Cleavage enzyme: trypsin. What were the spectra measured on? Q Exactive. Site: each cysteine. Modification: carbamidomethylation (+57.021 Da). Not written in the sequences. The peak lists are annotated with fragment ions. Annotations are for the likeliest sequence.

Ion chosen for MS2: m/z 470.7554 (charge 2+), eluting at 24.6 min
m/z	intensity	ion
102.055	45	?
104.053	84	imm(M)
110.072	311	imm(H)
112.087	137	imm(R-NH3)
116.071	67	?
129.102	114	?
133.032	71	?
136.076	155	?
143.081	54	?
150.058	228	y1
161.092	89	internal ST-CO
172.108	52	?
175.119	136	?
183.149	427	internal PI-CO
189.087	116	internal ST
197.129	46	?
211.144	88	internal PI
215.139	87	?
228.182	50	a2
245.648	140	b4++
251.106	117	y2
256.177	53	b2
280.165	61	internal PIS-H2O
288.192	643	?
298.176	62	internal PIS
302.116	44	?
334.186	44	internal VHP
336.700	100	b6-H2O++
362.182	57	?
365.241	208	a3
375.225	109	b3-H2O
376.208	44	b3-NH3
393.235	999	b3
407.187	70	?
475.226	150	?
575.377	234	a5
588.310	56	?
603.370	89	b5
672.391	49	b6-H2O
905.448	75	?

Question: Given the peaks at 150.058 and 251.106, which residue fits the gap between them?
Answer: Taking the difference yields 101.048, in agreement with threonine (T), residue mass 101.048.

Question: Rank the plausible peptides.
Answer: {"RVHPISTM": 0.99}

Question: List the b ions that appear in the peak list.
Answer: b2, b3, b4 and b5.